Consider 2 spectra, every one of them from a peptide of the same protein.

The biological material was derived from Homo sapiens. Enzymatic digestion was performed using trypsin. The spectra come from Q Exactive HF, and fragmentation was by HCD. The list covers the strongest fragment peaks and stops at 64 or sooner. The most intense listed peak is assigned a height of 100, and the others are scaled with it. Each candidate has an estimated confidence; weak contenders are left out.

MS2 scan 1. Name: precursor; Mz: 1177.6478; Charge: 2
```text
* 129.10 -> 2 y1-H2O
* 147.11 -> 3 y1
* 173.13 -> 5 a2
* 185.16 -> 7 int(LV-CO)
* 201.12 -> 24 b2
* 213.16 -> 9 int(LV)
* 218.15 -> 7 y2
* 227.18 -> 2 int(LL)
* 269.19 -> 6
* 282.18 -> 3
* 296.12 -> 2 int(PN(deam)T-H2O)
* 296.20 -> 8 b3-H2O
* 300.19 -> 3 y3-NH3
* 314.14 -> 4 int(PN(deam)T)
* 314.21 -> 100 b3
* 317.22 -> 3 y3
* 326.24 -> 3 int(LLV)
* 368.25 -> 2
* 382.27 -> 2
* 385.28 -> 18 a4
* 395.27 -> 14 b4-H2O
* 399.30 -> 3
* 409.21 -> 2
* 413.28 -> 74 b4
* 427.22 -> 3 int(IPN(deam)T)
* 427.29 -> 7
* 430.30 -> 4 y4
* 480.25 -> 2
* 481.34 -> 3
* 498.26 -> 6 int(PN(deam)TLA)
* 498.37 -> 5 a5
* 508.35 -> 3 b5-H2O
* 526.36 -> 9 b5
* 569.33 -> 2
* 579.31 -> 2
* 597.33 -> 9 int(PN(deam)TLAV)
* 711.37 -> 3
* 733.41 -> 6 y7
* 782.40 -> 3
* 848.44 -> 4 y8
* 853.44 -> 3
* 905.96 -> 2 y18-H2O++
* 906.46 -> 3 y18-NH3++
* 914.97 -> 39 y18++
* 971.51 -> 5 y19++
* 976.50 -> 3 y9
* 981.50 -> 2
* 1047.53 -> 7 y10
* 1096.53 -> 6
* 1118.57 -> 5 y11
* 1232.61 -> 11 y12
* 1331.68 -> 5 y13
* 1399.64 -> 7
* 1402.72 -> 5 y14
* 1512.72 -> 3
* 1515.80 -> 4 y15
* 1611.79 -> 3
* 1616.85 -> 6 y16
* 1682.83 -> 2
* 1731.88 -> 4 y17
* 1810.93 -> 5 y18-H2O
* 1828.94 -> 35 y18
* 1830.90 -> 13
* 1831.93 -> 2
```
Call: SLLVIPN(deam)TLAVNAAQDSTDLVAK (confidence 99%)

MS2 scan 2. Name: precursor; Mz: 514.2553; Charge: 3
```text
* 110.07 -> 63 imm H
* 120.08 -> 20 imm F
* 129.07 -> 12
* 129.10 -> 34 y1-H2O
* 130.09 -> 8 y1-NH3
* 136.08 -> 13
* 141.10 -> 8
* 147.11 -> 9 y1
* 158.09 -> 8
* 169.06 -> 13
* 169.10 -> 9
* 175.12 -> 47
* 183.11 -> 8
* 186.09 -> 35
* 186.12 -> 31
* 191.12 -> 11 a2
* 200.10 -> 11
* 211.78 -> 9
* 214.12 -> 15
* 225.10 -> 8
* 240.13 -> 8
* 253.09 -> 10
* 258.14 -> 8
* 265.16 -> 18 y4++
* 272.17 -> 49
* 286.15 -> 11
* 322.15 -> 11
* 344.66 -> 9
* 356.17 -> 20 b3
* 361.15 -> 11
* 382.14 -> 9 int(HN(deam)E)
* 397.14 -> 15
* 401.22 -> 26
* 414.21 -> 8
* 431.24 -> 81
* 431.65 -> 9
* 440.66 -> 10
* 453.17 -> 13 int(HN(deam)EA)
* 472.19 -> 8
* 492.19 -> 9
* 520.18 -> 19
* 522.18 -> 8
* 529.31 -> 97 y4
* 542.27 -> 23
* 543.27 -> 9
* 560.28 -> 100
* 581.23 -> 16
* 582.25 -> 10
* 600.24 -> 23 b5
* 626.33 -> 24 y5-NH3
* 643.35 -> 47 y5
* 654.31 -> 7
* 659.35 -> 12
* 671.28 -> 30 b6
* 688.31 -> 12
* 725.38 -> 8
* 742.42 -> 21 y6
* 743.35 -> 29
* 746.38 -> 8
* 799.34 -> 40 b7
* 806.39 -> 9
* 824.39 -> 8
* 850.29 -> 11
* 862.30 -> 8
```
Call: AFHN(deam)EAQVNPERK (confidence 95%)

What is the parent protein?
T-complex protein 1 subunit alpha (TCP1, P17987).

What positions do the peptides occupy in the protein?
SLLVIPNTLAVNAAQDSTDLVAK (444-466), AFHNEAQVNPERK (469-481).

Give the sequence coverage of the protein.
The coverage comes to 36 of 556 residues, or 6%.